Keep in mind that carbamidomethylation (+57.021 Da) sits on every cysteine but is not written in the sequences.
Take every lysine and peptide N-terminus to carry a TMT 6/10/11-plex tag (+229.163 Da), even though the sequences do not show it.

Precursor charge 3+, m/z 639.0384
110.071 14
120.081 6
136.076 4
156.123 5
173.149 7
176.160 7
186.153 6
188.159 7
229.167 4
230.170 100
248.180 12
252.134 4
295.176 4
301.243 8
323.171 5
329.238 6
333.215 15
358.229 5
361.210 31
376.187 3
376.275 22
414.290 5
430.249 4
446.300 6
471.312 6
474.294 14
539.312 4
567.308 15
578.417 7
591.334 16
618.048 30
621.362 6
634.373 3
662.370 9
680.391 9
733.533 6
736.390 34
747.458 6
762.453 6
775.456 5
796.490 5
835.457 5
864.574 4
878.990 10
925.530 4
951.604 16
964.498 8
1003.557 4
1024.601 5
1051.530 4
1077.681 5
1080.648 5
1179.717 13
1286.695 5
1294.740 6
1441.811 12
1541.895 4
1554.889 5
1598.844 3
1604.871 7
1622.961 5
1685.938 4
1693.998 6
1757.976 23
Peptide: MIFDVESMKK - very high, 99%
Calculated monoisotopic mass: 1914.0927 Da | Mass error: +0.3 ppm | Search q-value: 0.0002 | Protein match: Poly [ADP-ribose] polymerase 1 (PARP1, P09874) | Location: 675-684 | Species: Homo sapiens | Observed mass: 1914.093 Da | Stretches of unproven order: none
Identified fragments: 376.28 (y1), 733.53 (y2), 864.57 (y3), 951.60 (y4), 1080.65 (y5), 1179.72 (y6), 1294.74 (y7), 1441.81 (y8), 1554.89 (y9), 361.21 (b1), 474.29 (b2), 621.36 (b3), 736.39 (b4), 835.46 (b5), 964.50 (b6), 1051.53 (b7), 333.22 (a1), 446.30 (a2), 376.19 (int. IFD), 120.08 (F immonium), 230.17 (whole tag)

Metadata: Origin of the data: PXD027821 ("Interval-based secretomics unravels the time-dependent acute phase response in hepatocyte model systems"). The sample under study is from Homo sapiens. Secretomes dried, processed by SP3, digested with trypsin/LysC, TMT-labelled, pooled, high-pH reversed-phase fractionated into 8 fractions; nanoLC C18 50 cm, DDA on Q Exactive Plus or Orbitrap Fusion Lumos. Experimental condition: material: secretome (cell culture supernatant). Digestion enzyme: trypsin.